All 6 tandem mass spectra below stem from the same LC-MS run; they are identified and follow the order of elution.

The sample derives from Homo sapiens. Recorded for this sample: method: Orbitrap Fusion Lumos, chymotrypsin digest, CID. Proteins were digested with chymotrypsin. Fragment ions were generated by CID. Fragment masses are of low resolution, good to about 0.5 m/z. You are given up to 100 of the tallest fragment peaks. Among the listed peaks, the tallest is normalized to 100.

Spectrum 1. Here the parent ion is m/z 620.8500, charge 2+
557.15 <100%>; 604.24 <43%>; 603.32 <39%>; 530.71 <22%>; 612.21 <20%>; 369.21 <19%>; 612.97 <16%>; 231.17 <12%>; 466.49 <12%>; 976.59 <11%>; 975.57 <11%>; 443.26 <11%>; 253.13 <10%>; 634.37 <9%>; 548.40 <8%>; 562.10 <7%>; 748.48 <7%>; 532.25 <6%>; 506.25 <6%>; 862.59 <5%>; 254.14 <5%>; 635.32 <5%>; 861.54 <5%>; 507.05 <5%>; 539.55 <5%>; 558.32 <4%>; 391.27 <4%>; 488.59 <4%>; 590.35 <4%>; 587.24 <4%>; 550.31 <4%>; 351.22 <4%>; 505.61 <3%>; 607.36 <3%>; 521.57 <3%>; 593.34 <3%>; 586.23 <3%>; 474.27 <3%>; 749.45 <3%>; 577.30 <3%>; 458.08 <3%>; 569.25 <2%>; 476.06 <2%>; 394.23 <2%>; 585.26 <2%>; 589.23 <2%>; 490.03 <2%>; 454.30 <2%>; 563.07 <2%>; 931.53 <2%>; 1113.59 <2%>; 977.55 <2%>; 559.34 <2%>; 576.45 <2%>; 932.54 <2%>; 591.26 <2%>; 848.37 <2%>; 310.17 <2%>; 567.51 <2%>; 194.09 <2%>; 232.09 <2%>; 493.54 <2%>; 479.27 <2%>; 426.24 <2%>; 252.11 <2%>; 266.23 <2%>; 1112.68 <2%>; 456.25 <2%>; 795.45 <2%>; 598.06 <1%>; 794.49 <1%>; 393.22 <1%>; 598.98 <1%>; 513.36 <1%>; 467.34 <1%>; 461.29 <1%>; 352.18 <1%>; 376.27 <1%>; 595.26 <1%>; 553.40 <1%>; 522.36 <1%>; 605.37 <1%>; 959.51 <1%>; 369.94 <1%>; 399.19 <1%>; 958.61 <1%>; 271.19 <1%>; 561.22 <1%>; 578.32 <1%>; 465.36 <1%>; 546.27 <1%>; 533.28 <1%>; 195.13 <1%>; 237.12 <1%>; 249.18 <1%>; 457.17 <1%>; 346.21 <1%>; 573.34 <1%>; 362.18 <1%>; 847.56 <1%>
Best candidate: KHNLNPARKY, 99%
What each peak is:
ion	m/z
b8(2+) or y3	466.49
y9(2+)	557.15
b5-NH3	590.35
b5	607.36
prec-H2O(2+)	612.21
y5	634.37
y5+i	635.32
y6	748.48
y6+i	749.45
y7	861.54
b8	931.53
y8	975.57

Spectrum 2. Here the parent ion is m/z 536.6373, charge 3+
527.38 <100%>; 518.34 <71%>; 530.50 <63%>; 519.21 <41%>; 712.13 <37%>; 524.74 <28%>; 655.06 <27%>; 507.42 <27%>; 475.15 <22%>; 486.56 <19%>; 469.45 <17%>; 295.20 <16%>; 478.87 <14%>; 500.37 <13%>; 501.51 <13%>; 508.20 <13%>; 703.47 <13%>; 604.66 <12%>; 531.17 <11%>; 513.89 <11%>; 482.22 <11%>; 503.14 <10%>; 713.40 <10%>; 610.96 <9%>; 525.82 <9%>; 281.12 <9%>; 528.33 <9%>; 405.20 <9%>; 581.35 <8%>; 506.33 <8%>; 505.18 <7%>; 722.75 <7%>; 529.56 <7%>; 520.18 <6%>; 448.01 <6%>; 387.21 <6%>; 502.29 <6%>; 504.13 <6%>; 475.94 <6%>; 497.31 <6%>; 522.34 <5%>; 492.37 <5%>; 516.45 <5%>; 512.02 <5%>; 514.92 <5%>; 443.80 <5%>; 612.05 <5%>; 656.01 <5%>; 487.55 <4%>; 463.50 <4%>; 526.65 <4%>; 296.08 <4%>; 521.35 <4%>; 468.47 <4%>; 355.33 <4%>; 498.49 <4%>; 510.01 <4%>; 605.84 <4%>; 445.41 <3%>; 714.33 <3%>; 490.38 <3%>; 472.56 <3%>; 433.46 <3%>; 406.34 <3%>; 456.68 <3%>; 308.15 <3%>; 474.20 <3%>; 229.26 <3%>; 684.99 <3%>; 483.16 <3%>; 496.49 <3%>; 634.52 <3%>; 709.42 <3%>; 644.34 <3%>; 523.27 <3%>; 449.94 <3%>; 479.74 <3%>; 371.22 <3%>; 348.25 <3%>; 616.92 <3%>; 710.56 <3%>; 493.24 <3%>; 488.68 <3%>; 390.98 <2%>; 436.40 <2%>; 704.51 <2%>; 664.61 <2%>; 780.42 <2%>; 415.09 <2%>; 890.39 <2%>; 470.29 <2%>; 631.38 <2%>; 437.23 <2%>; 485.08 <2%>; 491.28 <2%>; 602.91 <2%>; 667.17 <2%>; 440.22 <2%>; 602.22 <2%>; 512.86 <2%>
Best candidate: SPNTGKKNAKIKTGY selected as M+1, 99%
What each peak is:
ion	m/z
b3-H2O	281.12
b8-H2O(2+)	405.20
y13(3+)	475.15
y14(3+)	507.42
b10(2+)	513.89
prec-H2O(3+)	530.50
y5	581.35
y11(2+)	604.66
y12(2+)	655.06
y6	709.42
y13(2+)	712.13
b7 or b14(2+)	713.40
y7	780.42

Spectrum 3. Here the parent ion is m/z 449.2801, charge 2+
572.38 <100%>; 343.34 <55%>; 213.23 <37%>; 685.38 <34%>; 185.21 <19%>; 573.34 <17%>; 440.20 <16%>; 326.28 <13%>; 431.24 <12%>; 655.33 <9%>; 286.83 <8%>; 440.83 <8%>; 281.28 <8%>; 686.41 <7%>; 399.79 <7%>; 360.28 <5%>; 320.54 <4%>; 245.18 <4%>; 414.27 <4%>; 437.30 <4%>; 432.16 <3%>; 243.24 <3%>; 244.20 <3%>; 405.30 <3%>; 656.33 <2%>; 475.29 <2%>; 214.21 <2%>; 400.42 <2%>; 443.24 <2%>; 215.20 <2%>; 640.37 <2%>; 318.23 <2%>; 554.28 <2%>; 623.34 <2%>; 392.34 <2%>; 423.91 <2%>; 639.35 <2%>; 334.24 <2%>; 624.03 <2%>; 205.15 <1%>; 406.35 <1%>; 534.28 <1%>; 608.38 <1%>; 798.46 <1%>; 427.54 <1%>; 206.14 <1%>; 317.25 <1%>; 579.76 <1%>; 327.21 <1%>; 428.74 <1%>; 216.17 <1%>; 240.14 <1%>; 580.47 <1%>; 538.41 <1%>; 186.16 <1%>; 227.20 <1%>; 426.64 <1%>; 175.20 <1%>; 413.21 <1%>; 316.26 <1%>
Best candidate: VLLPDGKR, 99%
What each peak is:
ion	m/z
a2	185.21
b2	213.23
y5(2+)	286.83
b3	326.28
y6(2+)	343.34
y3	360.28
y7(2+)	399.79
b4-H2O	405.30
prec-H2O(2+)	440.20
y4	475.29
y5	572.38
y5+i	573.34
y6	685.38
y6+i	686.41

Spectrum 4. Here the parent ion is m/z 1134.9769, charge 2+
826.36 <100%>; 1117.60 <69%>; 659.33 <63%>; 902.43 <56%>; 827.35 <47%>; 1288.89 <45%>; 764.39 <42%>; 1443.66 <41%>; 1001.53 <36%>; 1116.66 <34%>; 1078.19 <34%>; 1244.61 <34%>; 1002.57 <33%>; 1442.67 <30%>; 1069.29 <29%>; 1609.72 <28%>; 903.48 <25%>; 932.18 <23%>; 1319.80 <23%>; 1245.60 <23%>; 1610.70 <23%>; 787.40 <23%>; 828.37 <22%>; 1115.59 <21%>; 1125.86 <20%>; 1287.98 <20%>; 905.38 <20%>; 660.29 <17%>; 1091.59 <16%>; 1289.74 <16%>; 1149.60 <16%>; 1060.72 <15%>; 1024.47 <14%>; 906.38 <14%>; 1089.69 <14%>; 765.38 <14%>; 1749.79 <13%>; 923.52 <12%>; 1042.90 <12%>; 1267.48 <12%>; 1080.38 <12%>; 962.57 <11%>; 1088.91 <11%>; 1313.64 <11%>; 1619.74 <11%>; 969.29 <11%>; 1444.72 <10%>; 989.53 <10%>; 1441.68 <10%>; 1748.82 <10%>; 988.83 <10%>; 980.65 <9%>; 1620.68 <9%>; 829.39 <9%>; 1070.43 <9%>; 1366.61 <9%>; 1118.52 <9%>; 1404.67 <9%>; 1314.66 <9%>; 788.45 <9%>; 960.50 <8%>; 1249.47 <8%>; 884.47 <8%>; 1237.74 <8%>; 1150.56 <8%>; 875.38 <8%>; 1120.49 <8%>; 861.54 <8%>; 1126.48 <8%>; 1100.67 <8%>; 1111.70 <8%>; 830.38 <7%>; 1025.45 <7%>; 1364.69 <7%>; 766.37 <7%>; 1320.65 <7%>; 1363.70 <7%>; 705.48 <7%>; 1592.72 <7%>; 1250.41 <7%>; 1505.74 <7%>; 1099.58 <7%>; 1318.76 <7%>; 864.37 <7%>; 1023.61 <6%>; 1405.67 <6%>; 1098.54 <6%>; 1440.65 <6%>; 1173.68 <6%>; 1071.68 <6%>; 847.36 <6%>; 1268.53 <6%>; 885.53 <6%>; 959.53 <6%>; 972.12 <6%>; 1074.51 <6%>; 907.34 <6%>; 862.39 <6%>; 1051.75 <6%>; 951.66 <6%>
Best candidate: GGRLC(+57.02)DKDVNEC(+57.02)SQENGGC(+57.02)L selected as M+1, 99%
What each peak is:
ion	m/z
b6	659.33
b6+i	660.29
b7	787.40
b7+i	788.45
y8-NH3	847.36
y8	864.37
b8-H2O	884.47
b8	902.43
b8+i	903.48
b9	1001.53
y9	1024.47
y9+i	1025.45
b10-NH3	1098.54
b10	1115.59
b11	1244.61
b11+i	1245.60
y11-H2O	1249.47
y11	1267.48
y11+i	1268.53
y12	1366.61
b12	1404.67
b12+i	1405.67
y14-NH3	1592.72
y14	1609.72
y14+i	1610.70
b14	1619.74
b14+i	1620.68
b15	1748.82

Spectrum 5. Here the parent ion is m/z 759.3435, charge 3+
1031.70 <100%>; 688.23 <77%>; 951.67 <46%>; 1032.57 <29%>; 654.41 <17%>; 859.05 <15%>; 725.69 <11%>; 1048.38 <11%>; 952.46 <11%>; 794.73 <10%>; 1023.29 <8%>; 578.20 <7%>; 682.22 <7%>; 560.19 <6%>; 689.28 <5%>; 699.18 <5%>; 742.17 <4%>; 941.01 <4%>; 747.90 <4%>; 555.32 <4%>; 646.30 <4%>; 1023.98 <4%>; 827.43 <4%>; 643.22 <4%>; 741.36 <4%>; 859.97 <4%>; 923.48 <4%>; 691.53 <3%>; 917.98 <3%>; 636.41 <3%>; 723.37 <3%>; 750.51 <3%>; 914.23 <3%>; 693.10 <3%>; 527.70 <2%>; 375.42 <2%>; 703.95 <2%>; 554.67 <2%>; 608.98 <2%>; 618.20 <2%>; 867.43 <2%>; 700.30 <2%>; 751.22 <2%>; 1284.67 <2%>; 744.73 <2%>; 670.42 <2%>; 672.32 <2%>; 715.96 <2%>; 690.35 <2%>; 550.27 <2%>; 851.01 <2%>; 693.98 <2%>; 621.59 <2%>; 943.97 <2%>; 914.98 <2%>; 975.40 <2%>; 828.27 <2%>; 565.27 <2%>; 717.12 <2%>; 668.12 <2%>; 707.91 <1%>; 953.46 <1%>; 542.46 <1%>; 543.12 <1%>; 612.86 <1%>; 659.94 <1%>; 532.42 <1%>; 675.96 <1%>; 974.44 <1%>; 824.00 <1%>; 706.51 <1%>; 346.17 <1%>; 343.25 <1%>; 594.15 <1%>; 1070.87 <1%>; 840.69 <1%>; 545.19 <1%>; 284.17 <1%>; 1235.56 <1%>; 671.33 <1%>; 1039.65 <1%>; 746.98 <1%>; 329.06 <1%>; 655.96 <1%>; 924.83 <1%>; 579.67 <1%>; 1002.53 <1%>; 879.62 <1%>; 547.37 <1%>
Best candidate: TLC(+57.02)GQESTDTERAPGKDTFY, 99%
What each peak is:
ion	m/z
b5	560.19
y18(3+)	688.23
b13(2+) or y19(3+)	725.69
y14(2+)	794.73
y7	827.43
y7+i	828.27
y15(2+)	859.05
y17(2+)	951.67
y18-NH3(2+)	1023.29
y18(2+)	1031.70
b19(2+)	1048.38

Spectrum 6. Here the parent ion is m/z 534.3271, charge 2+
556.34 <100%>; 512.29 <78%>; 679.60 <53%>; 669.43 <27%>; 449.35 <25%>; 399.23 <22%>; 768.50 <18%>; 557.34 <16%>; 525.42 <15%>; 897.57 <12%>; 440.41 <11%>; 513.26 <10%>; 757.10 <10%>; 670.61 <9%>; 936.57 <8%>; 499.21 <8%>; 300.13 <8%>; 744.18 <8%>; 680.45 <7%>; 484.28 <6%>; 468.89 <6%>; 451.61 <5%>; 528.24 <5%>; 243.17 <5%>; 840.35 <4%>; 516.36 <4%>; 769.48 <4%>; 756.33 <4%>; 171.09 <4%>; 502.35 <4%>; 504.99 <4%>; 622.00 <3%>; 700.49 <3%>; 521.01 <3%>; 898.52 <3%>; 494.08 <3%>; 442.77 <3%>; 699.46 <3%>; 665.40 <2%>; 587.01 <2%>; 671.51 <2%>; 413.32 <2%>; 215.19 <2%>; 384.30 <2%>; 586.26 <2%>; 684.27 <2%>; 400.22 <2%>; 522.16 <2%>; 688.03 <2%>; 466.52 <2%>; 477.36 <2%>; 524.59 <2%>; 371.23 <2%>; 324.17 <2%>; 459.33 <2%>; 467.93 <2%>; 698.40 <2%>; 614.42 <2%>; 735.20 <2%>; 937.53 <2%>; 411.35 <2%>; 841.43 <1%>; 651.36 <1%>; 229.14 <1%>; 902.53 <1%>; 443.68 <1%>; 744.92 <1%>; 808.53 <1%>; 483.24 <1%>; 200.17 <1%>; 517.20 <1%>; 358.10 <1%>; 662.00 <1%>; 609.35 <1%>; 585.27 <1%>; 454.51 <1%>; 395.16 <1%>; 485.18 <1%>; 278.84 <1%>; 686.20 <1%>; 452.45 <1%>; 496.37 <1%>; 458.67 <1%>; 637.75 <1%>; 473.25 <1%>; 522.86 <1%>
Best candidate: AVEVLPKAGAL, 98%
What each peak is:
ion	m/z
b2	171.09
y3-NH3	243.17
b3	300.13
b4	399.23
b4+i	400.22
y9-H2O(2+)	440.41
y9(2+)	449.35
a5	484.28
b5	512.29
b5+i	513.26
prec-H2O(2+)	525.42
y6	556.34
y6+i	557.34
y7	669.43
y7+i	670.61
y8	768.50
y8+i	769.48
y9	897.57
y9+i	898.52
b10	936.57
b10+i	937.53